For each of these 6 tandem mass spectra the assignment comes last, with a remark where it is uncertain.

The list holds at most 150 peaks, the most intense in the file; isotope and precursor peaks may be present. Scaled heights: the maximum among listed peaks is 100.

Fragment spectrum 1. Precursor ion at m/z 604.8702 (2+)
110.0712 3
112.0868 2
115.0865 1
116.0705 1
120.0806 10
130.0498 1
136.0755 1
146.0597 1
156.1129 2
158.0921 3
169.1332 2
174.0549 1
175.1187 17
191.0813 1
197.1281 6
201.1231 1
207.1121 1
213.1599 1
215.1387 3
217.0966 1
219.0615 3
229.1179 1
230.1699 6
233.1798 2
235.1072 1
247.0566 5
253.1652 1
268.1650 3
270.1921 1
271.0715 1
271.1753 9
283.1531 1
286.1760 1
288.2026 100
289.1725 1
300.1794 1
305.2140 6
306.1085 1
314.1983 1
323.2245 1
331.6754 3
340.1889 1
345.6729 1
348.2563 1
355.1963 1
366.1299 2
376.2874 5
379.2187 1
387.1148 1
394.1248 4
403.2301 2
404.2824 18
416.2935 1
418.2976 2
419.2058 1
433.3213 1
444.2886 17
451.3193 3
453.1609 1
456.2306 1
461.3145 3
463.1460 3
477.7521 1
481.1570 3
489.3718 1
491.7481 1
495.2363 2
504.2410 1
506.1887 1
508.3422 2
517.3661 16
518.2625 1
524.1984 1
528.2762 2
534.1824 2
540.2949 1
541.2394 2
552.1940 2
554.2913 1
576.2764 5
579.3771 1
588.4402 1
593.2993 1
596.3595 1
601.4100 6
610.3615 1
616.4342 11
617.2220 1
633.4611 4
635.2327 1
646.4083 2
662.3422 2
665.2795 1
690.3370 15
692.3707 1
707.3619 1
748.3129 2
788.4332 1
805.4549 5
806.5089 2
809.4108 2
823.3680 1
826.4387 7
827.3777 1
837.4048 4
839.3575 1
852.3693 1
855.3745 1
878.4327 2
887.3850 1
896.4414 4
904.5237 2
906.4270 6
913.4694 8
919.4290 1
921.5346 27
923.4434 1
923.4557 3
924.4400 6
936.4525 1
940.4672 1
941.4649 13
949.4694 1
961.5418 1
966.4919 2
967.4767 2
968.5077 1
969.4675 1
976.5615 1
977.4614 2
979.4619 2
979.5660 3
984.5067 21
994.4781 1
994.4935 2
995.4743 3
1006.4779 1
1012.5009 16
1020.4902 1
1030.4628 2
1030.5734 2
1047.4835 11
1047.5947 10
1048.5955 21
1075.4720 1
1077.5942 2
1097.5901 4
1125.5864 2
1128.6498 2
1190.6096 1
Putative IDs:
  (tmtpro)-VLVW(kyn)DLR, probability 0.90
Precursor error: +0.7 ppm
Explained intensity: 41%
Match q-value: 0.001
Protein's organism: Mus musculus
Order not shown by the fragments: none
Interpreted peaks: 112.0868 is imm(R-17), 158.0921 is y1-17, 175.1187 is y1, 201.1231 is int DL-28, 213.1599 is int LV, 229.1179 is int DL, 270.1921 is y2-18, 271.1753 is y2-17, 288.2026 is y2, 305.2140 is whole tag, 306.1085 is int W(kyn)D, 376.2874 is a1, 403.2301 is y3, 404.2824 is b1, 489.3718 is a2, 517.3661 is b2, 518.2625 is int LVW(kyn)D, 576.2764 is y4-17, 588.4402 is a3, 593.2993 is y4, 596.3595 is precursor-17^2+, 616.4342 is b3, 692.3707 is y5, 788.4332 is y6-17, 805.4549 is y6, 806.5089 is b4, 921.5346 is b5

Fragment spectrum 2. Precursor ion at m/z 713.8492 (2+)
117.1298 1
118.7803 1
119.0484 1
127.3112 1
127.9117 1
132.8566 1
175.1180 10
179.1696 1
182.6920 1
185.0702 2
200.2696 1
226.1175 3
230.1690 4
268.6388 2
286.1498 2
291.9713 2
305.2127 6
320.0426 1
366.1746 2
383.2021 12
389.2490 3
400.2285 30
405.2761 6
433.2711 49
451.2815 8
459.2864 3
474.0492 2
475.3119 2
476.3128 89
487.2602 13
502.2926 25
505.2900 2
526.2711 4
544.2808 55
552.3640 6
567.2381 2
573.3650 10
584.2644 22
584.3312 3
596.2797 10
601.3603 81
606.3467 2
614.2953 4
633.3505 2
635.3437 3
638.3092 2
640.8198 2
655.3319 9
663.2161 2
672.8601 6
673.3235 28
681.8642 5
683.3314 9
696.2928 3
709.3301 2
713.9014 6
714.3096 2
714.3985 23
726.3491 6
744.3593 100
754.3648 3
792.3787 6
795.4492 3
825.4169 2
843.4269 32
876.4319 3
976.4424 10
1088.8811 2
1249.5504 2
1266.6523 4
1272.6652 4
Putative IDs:
  [+304.2071]-QC[+47.9847]VAEGSPQR, probability 0.40
  something unlisted, probability 0.60
Interpreted peaks: 175.1180 is y1, 226.1175 is int PQ, 286.1498 is y2-17, 305.2127 is whole tag, 383.2021 is y3-17, 400.2285 is y3, 405.2761 is a1, 433.2711 is b1, 487.2602 is y4, 526.2711 is y5-18, 544.2808 is y5, 567.2381 is b2-17, 584.2644 is b2, 655.3319 is a3, 673.3235 is y6, 683.3314 is b3, 726.3491 is y7-18, 744.3593 is y7, 754.3648 is b4, 825.4169 is y8-18, 843.4269 is y8

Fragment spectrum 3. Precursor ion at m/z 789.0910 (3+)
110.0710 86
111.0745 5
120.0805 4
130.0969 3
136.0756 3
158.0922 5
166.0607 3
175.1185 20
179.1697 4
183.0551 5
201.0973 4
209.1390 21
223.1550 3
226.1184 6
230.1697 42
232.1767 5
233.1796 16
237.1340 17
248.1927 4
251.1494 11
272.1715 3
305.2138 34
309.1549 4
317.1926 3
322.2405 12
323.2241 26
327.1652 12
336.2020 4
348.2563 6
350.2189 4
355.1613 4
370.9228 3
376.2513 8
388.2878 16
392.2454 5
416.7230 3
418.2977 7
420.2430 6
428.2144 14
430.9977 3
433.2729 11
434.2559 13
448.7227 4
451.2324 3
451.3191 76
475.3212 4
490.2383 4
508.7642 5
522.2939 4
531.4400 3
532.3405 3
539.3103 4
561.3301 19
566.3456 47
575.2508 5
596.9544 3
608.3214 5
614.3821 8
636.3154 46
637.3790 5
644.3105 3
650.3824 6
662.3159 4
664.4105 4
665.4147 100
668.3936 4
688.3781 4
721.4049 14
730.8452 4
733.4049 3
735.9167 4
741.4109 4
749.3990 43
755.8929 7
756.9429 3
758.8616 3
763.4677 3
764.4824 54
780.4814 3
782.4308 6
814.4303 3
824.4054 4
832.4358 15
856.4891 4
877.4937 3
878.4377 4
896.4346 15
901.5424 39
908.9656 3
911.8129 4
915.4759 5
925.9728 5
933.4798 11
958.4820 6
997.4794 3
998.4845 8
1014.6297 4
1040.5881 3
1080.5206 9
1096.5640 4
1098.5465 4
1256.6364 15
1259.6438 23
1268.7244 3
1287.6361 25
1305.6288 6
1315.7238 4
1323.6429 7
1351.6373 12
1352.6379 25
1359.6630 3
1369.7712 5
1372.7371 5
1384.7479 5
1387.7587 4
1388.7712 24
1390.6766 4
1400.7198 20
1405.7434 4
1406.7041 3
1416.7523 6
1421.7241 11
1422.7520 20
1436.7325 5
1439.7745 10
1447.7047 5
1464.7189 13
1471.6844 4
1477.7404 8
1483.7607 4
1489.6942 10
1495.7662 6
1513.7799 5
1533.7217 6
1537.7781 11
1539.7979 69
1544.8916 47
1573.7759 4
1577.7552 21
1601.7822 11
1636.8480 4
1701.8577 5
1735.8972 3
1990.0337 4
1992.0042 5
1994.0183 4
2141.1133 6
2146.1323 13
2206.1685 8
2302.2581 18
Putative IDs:
  (tmtpro)-ESDIM(ox)TTN(-nh3)GVIHVVDK(tmtpro), probability 0.70
  something unlisted, probability 0.30
Interpreted peaks: 110.0710 is imm(H), 111.0745 is imm(H) iso1, 305.2138 is whole tag, 336.2020 is int HVV, 350.2189 is int VIH, 355.1613 is int TN(-nh3)GV, 434.2559 is b1, 451.2324 is int HVVD, 451.3191 is y1, 566.3456 is y2, 608.3214 is a3, 636.3154 is b3, 665.4147 is y3, 721.4049 is a4, 749.3990 is b4, 764.4824 is y4, 832.4358 is b5-64, 896.4346 is b5, 901.5424 is y5, 933.4798 is b6-64, 997.4794 is b6, 1014.6297 is y6, 1080.5206 is b7-18, 1287.6361 is b10-64, 1323.6429 is a10, 1351.6373 is b10, 1400.7198 is b11-64, 1436.7325 is a11, 1447.7047 is b11-17, 1464.7189 is b11, 1537.7781 is b12-64, 1573.7759 is a12, 1601.7822 is b12, 1636.8480 is b13-64

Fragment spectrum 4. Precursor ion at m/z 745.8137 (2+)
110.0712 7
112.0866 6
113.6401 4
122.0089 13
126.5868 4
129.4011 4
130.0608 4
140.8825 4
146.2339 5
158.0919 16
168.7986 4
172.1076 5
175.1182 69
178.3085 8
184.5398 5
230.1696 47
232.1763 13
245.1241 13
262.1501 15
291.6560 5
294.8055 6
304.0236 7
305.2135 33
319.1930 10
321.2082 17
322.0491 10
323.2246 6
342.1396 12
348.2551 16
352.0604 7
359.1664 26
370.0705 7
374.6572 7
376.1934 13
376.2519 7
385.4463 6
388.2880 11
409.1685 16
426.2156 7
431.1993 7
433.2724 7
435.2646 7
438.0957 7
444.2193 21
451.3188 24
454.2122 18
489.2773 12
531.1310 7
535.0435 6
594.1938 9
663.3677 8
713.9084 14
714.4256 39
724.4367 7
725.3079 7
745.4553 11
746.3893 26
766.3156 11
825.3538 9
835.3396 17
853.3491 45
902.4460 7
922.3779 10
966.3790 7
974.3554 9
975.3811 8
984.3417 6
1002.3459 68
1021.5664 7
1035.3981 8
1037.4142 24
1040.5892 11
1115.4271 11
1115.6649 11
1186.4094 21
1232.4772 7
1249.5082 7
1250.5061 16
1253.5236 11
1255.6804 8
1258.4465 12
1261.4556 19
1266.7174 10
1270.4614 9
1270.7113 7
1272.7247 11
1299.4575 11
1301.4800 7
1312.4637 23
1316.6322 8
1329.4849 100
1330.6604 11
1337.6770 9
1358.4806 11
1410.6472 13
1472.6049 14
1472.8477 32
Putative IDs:
  [+304.2071]-C[+45.9877]AD[-18.0106]GSSC[+45.9877]INSR, probability 0.25
  [+304.2071]-C[+45.9877]ADGS[-18.0106]SC[+45.9877]INSR, probability 0.15
  something unlisted, probability 0.60
Too few site-determining ions to place the modification firmly.
Interpreted peaks (best match): 112.0866 is imm(R-17), 158.0919 is y1-17, 175.1182 is y1, 245.1241 is y2-17, 262.1501 is y2, 305.2135 is whole tag, 359.1664 is y3-17, 376.1934 is y3, 426.2156 is a1, 454.2122 is b1, 489.2773 is y4, 725.3079 is y6, 766.3156 is b5, 825.3538 is a6, 835.3396 is b6-18, 853.3491 is b6, 966.3790 is y9, 974.3554 is a7, 984.3417 is b7-18, 1002.3459 is b7, 1037.4142 is y10, 1115.4271 is b8

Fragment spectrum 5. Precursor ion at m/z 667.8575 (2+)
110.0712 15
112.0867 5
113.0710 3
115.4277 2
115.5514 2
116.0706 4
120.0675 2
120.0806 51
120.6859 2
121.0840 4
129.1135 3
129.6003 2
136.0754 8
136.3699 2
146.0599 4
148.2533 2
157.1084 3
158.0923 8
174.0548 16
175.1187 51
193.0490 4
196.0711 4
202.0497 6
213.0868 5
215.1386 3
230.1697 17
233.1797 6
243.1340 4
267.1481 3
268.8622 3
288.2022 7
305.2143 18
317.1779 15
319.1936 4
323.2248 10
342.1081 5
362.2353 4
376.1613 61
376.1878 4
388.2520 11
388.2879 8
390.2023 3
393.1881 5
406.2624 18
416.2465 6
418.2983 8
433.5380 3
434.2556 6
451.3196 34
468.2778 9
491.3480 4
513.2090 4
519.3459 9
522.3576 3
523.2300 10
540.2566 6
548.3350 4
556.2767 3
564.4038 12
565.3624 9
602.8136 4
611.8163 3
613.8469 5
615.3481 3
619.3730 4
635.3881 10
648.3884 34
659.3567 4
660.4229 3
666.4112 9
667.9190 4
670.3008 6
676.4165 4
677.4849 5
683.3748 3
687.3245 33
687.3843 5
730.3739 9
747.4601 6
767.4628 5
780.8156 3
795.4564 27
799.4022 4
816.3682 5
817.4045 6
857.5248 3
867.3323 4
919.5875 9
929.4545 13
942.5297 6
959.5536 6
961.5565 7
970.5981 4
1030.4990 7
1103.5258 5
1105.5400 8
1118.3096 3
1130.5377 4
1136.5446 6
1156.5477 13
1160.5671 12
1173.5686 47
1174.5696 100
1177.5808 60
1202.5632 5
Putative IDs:
  (tmtpro)-TLEFFW(diox)R, probability 0.90
Precursor error: +1.0 ppm
Explained intensity: 36%
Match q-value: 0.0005
Protein's organism: Mus musculus
Order not shown by the fragments: none
Interpreted peaks: 112.0867 is imm(R-17), 120.0806 is imm(F), 121.0840 is imm(F) iso1, 129.1135 is imm(R), 157.1084 is y1-18, 158.0923 is y1-17, 175.1187 is y1, 305.2143 is whole tag, 376.1613 is y2-17, 390.2023 is int LEF, 393.1881 is y2, 406.2624 is b1, 491.3480 is a2, 519.3459 is b2, 523.2300 is y3-17, 540.2566 is y3, 648.3884 is b3, 670.3008 is y4-17, 687.3245 is y4, 767.4628 is a4, 795.4564 is b4, 816.3682 is y5, 929.4545 is y6, 942.5297 is b5

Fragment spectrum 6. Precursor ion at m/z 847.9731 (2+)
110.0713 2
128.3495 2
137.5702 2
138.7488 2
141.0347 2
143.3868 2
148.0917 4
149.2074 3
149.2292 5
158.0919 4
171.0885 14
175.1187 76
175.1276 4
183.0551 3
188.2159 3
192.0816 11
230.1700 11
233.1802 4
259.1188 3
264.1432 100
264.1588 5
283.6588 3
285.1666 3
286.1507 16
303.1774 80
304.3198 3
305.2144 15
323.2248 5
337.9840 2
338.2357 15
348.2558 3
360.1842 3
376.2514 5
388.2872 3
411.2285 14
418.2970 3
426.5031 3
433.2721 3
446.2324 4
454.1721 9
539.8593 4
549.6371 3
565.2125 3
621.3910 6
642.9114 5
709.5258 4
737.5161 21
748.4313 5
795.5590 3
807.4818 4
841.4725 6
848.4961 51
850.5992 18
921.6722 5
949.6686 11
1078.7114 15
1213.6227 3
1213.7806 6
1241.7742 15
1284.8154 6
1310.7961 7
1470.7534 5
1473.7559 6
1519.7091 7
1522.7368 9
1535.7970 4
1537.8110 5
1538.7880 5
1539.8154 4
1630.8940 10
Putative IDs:
  [+304.2071]-K[+304.2071]LVEYC[+45.9877]QR picked at isotope +2, probability 0.75
  something unlisted, probability 0.25
Interpreted peaks: 158.0919 is y1-17, 175.1187 is y1, 285.1666 is y2-18, 286.1507 is y2-17, 303.1774 is y2, 305.2144 is whole tag, 539.8593 is b4^2+, 621.3910 is b5^2+, 709.5258 is a1, 737.5161 is b1, 850.5992 is b2, 921.6722 is a3, 949.6686 is b3, 1078.7114 is b4, 1213.7806 is a5, 1241.7742 is b5

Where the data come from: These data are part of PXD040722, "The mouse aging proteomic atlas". The biological material was derived from Mus musculus. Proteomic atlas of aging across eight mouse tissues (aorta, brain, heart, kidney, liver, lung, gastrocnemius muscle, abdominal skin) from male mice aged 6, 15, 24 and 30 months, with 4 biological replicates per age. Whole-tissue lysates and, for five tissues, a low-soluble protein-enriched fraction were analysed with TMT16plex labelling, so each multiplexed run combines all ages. The proteins were cleaved with trypsin. Mass spectrometer: Orbitrap Fusion Lumos.